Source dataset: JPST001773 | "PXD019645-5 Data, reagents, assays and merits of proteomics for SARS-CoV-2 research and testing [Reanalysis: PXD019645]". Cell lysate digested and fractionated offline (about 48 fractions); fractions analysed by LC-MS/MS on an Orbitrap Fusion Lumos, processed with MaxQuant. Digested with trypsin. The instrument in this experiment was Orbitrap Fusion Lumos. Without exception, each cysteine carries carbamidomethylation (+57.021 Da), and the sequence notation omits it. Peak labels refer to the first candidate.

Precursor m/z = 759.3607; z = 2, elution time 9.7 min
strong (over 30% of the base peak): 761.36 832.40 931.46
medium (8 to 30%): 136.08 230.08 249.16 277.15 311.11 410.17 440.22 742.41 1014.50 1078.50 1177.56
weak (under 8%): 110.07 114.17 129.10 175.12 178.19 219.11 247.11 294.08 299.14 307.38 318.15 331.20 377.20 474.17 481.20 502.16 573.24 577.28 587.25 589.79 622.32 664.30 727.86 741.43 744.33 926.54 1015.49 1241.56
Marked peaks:
175.12	y1+ +R
377.20	y3+ +AM
664.30	y6+ +SAE
761.36	y7+ +P
832.40	y8+ +A
931.46	y9+ +V
1078.50	y10+ +M[+15.9949]
1241.56	y11+ +Y
277.15	b2+ +LY
440.22	b3+ +Y
587.25	b4+ +M[+15.9949]
744.33	y7-NH3+
1014.50	y10-CH4SO+
1177.56	y11-CH4SO+
249.16	a2+
219.11	internal M[+15.9949]V-CO
247.11	internal M[+15.9949]V
311.11	internal YM[+15.9949]
318.15	internal M[+15.9949]VA
410.17	internal YM[+15.9949]V
474.17	internal YYM[+15.9949]
573.24	internal YYM[+15.9949]V
136.08	Imm-Y
ID: LYYM[+15.9949]VAPSAEAMR
Assignment confidence: almost certain
Formula: C67H104N16O20S2
Explained intensity: 85%
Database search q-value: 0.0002
Order not fixed by the main ion series: L1-Y2, S8-E10, A11-M12